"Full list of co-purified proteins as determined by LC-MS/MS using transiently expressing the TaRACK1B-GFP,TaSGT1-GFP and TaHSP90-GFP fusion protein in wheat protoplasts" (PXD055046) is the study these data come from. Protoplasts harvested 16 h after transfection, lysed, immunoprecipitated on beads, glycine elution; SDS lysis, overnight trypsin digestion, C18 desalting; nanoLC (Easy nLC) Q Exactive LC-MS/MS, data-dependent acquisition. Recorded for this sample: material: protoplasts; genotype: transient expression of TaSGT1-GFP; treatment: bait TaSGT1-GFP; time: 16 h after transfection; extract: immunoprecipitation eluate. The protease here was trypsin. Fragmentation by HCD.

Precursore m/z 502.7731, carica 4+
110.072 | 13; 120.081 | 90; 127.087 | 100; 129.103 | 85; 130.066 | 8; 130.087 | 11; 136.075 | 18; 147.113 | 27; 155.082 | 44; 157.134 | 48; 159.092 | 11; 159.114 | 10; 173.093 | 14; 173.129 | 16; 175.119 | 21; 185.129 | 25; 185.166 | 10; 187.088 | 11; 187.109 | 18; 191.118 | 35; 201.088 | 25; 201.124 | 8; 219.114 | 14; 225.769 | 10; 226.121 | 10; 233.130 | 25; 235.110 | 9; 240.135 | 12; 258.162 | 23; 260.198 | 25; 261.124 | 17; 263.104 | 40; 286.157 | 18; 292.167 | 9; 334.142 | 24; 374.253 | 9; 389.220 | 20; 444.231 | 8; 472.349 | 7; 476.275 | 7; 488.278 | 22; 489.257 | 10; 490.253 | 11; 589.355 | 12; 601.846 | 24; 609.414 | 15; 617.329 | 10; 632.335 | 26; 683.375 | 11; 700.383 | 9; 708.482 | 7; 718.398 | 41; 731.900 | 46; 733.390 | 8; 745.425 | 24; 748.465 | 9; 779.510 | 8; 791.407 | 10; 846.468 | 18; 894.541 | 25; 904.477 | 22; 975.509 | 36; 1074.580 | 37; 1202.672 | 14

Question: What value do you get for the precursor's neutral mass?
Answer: Subtract 1.00728 from the m/z and multiply the result by 4: 2007.063 Da.

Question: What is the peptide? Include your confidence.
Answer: {"LAFDVPYKVETLEEAKR": 0.99}

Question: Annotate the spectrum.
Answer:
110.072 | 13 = unknown; 120.081 | 90 = imm. F; 127.087 | 100 = unknown; 129.103 | 85 = unknown; 130.066 | 8 = unknown; 130.087 | 11 = unknown; 136.075 | 18 = imm. Y; 147.113 | 27 = unknown; 155.082 | 44 = unknown; 157.134 | 48 = a2+; 159.092 | 11 = unknown; 159.114 | 10 = unknown; 173.093 | 14 = unknown; 173.129 | 16 = unknown; 175.119 | 21 = y1+; 185.129 | 25 = b2+; 185.166 | 10 = unknown; 187.088 | 11 = unknown; 187.109 | 18 = unknown; 191.118 | 35 = unknown; 201.088 | 25 = unknown; 201.124 | 8 = unknown; 219.114 | 14 = unknown; 225.769 | 10 = unknown; 226.121 | 10 = unknown; 233.130 | 25 = unknown; 235.110 | 9 = unknown; 240.135 | 12 = unknown; 258.162 | 23 = unknown; 260.198 | 25 = unknown; 261.124 | 17 = unknown; 263.104 | 40 = unknown; 286.157 | 18 = unknown; 292.167 | 9 = unknown; 334.142 | 24 = int(AFD); 374.253 | 9 = y3+; 389.220 | 20 = int(PYK); 444.231 | 8 = unknown; 472.349 | 7 = unknown; 476.275 | 7 = unknown; 488.278 | 22 = y12+++; 489.257 | 10 = unknown; 490.253 | 11 = unknown; 589.355 | 12 = unknown; 601.846 | 24 = y10++; 609.414 | 15 = unknown; 617.329 | 10 = int(PYKVE); 632.335 | 26 = y5+; 683.375 | 11 = y11++; 700.383 | 9 = unknown; 708.482 | 7 = unknown; 718.398 | 41 = unknown; 731.900 | 46 = y12++; 733.390 | 8 = unknown; 745.425 | 24 = y6+; 748.465 | 9 = unknown; 779.510 | 8 = unknown; 791.407 | 10 = unknown; 846.468 | 18 = y7+; 894.541 | 25 = unknown; 904.477 | 22 = unknown; 975.509 | 36 = y8+; 1074.580 | 37 = y9+; 1202.672 | 14 = y10+

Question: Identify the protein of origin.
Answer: CREG-like beta-barrel domain-containing protein (CFC21_097570, A0A9R1LUM2), residues 330 to 346 (other genes whose proteins hold it: 2).